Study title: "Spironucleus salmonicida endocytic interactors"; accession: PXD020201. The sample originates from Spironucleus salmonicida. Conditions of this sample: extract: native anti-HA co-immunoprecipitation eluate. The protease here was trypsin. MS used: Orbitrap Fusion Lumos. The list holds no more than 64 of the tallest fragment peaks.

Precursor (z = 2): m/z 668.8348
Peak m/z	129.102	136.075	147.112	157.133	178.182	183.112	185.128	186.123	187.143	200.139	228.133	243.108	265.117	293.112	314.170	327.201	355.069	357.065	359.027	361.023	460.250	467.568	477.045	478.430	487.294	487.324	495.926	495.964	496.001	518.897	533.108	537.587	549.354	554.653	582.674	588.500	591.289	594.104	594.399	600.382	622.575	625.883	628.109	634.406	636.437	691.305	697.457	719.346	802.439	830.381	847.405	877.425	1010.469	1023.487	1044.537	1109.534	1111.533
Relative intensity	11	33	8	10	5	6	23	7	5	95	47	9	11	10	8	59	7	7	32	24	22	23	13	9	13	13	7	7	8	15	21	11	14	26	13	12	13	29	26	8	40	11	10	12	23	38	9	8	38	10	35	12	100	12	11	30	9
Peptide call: NLVYQQMNQAK [99%]
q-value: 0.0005
Protein's organism: Spironucleus salmonicida
Peak annotations: 147.11: y1; 460.25: y4; 591.29: y5; 719.35: y6; 847.41: y7; 1010.47: y8; 1109.53: y9; 228.13: b2; 327.20: b3; 877.43: b7; 129.10: y1-H2O; 830.38: y7-NH3; 200.14: a2; 243.11: int(NQ); 136.08: imm(Y)